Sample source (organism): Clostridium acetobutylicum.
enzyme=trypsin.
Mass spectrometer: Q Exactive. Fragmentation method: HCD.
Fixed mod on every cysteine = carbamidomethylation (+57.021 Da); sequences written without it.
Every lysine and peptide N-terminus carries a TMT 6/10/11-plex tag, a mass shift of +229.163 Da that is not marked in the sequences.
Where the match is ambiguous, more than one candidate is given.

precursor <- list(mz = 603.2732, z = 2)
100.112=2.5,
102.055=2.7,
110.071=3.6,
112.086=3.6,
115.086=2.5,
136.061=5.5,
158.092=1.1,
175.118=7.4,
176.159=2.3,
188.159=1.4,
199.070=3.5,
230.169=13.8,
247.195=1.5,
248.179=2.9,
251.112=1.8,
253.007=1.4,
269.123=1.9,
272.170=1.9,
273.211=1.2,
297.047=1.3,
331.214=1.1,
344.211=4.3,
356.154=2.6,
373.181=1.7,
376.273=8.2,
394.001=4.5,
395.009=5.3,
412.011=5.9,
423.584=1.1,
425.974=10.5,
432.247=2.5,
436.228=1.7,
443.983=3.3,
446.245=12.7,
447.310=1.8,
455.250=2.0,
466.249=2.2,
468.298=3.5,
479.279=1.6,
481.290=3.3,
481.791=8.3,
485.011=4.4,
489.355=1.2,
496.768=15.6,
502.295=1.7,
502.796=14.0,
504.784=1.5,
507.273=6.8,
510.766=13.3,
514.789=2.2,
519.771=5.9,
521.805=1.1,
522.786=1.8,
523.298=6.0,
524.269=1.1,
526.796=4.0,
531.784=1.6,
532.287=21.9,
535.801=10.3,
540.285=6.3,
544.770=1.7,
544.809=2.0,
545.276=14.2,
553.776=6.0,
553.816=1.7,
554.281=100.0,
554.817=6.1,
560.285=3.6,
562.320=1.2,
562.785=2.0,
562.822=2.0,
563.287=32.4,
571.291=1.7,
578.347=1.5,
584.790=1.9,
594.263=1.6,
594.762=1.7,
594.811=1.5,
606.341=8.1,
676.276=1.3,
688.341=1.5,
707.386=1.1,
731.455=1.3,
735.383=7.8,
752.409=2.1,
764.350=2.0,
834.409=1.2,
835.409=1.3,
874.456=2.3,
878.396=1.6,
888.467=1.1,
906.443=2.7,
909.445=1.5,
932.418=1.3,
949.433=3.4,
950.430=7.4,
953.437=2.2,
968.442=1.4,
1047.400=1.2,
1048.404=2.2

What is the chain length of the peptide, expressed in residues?
7 residues.

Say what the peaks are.
344.211 -> b1+ | 507.273 -> b2+ | 606.341 -> b3+ | 735.383 -> b4+ | 446.245 -> b5++ | 510.766 -> b6++ | 297.047 -> y2-H2O+ | 373.181 -> y3-H3PO4+ | 764.350 -> y6-H3PO4+ | 874.456 -> b5-NH3+ | 479.279 -> a2+ | 578.347 -> a3+ | 707.386 -> a4+ | 554.281 -> precursor-H3PO4++ | 594.263 -> precursor-H2O++ | 594.762 -> precursor-NH3++ | 102.055 -> E immonium | 112.086 -> R-NH3 immonium | 230.169 -> tag ion

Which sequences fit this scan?
NYVERES(+79.97)
Reliability: very strong
Close rivals: n/a

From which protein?
ATP phosphoribosyltransferase (hisG, Q97KI3), residues 209 to 215.